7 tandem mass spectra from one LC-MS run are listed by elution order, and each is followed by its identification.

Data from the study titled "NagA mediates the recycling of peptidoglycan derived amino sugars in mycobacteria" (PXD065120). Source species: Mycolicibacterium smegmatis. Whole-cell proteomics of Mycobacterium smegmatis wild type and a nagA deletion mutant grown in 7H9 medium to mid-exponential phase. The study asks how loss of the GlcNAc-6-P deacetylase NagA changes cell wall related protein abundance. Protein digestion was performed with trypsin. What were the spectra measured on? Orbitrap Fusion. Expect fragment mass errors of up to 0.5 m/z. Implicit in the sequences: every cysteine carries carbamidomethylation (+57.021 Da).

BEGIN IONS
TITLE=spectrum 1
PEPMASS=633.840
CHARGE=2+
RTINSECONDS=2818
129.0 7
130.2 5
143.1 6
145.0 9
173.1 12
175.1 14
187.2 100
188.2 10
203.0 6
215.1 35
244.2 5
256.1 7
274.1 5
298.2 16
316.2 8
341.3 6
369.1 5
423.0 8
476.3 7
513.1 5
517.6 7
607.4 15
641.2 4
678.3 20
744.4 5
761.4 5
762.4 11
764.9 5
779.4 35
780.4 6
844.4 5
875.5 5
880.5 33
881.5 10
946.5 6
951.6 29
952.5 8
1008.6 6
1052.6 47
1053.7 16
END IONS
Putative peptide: TLTATTAMTLSR
Confidence: almost certain
Precursor neutral mass: 1265.665 Da
Ions assigned:
| m/z | ion |
|---|---|
| 175.1 | y1 |
| 187.2 | a2 |
| 215.1 | b2 |
| 244.2 | y2-H2O |
| 298.2 | b3-H2O |
| 316.2 | b3 |
| 369.1 | b4-H2O |
| 476.3 | y4 |
| 607.4 | y5 |
| 678.3 | y6 |
| 761.4 | y7-H2O |
| 762.4 | y7-NH3 |
| 779.4 | y7 |
| 780.4 | y7 M+1 |
| 880.5 | y8 |
| 881.5 | y8 M+1 |
| 951.6 | y9 |
| 952.5 | y9 M+1 |
| 1052.6 | y10 |
| 1053.7 | y10 M+1 |

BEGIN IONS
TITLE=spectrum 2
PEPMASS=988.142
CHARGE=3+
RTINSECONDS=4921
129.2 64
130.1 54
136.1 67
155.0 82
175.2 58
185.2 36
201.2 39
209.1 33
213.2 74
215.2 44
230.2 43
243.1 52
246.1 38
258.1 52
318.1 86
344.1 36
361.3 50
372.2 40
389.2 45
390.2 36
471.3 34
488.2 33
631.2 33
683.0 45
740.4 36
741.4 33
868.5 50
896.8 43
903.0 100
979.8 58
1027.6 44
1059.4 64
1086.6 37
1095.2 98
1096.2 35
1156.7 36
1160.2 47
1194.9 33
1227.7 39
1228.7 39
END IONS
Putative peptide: WAPGYAEAGAYNVTFHAEATDNPIAVAR
Confidence: highly likely
Precursor neutral mass: 2961.404 Da
Ions assigned:
| m/z | ion |
|---|---|
| 136.1 | imm(Y) |
| 175.2 | y1 |
| 230.2 | a2 |
| 246.1 | y2 |
| 258.1 | b2 |
| 683.0 | y13++ |
| 740.4 | y7 |
| 868.5 | b16++ |
| 1027.6 | y10 |
| 1059.4 | y20++ |
| 1156.7 | y11 |
| 1194.9 | y23++ |
| 1227.7 | y12 |

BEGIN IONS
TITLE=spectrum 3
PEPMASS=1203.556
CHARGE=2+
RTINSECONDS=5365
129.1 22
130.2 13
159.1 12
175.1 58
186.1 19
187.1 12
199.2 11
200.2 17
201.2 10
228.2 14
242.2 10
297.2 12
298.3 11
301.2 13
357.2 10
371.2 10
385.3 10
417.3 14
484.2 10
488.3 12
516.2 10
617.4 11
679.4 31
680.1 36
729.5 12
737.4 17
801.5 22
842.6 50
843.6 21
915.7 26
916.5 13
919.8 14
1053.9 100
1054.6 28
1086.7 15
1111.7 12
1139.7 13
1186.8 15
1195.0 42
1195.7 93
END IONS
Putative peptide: NADFEVEEDRDEDLLQALER
Confidence: almost certain
Precursor neutral mass: 2405.097 Da
Ions assigned:
| m/z | ion |
|---|---|
| 175.1 | y1 |
| 186.1 | b2 |
| 301.2 | b3 |
| 417.3 | y3 |
| 488.3 | y4 |
| 679.4 | y11++ |
| 729.5 | y6 |
| 801.5 | y13++ |
| 842.6 | y7 |
| 843.6 | y7 M+1 |
| 915.7 | y15++ |
| 1053.9 | y17++ |
| 1086.7 | y9 |
| 1195.0 | parent-H2O++ |

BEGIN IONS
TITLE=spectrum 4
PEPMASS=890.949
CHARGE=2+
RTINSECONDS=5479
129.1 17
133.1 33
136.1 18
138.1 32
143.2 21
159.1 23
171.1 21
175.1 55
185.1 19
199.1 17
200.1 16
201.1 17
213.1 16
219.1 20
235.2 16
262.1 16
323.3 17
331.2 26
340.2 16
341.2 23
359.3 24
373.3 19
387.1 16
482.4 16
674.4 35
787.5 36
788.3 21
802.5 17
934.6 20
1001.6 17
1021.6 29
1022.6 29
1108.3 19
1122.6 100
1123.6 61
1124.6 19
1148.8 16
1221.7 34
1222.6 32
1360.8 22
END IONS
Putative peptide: GLCTQVTSFLGEEALR
Confidence: almost certain
Precursor neutral mass: 1779.883 Da
Ions assigned:
| m/z | ion |
|---|---|
| 143.2 | a2 |
| 171.1 | b2 |
| 175.1 | y1 |
| 331.2 | b3 |
| 359.3 | y3 |
| 674.4 | y6 |
| 787.5 | y7 |
| 788.3 | y7 M+1 |
| 934.6 | y8 |
| 1021.6 | y9 |
| 1122.6 | y10 |
| 1123.6 | y10 M+1 |
| 1221.7 | y11 |
| 1222.6 | y11 M+1 |

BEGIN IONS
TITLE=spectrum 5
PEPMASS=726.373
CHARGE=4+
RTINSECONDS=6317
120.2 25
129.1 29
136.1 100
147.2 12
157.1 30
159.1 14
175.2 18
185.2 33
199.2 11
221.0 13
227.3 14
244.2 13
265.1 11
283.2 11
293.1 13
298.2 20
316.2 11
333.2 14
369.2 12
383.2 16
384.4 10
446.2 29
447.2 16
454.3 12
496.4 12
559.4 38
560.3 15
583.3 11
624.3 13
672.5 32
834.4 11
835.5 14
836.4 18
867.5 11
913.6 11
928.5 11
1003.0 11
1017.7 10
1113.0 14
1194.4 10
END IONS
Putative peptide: ALIAFYEEQIEDAYKTGVMFSLHVK
Confidence: almost certain
Precursor neutral mass: 2901.463 Da
Ions assigned:
| m/z | ion |
|---|---|
| 120.2 | imm(F) |
| 129.1 | y1-H2O |
| 136.1 | imm(Y) |
| 147.2 | y1 |
| 157.1 | a2 |
| 185.2 | b2 |
| 298.2 | b3 |
| 369.2 | b4 |
| 383.2 | y3 |
| 496.4 | y4 |
| 583.3 | y5 |
| 1017.7 | y9 |
| 1113.0 | y19++ |
| 1194.4 | y20++ |

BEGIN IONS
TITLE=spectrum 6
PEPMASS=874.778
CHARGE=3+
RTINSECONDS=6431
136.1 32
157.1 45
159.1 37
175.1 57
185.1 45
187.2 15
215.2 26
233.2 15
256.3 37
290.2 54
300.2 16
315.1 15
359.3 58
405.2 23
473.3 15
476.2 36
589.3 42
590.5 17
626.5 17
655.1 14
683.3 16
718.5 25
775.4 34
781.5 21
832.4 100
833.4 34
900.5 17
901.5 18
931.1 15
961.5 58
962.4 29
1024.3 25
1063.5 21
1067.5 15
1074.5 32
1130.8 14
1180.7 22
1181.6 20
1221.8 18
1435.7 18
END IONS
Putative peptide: ALALQFHPEVDVDLLEGWLADDR
Confidence: almost certain
Precursor neutral mass: 2621.312 Da
Ions assigned:
| m/z | ion |
|---|---|
| 157.1 | a2 or y1-H2O |
| 159.1 | imm(W) |
| 175.1 | y1 |
| 185.1 | b2 |
| 256.3 | b3 |
| 290.2 | y2 |
| 405.2 | y3 |
| 476.2 | y4 |
| 589.3 | y5 |
| 590.5 | y5 M+1 |
| 718.5 | b13++ |
| 775.4 | y6 |
| 781.5 | b7 |
| 832.4 | y7 |
| 833.4 | y7 M+1 |
| 961.5 | y8 |
| 962.4 | y8 M+1 |
| 1063.5 | y18++ |
| 1074.5 | y9 |
| 1221.8 | b11 |
| 1435.7 | b13 |

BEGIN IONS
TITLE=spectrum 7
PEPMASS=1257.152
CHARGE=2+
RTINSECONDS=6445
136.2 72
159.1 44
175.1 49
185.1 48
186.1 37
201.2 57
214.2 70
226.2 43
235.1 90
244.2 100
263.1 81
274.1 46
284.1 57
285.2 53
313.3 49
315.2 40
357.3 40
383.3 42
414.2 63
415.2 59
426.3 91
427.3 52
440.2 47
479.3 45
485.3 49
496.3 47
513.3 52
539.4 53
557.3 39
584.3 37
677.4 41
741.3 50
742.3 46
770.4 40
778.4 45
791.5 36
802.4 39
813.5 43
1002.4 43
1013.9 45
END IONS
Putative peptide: YVYLSDVLPTAWQSVAYAEIPK
Confidence: highly likely
Precursor neutral mass: 2512.289 Da
Ions assigned:
| m/z | ion |
|---|---|
| 159.1 | imm(W) |
| 226.2 | y2-H2O |
| 235.1 | a2 |
| 244.2 | y2 |
| 263.1 | b2 |
| 357.3 | y3 |
| 426.3 | b3 |
| 539.4 | b4 |
| 557.3 | y5 |
| 741.3 | b6 |
| 791.5 | y7 |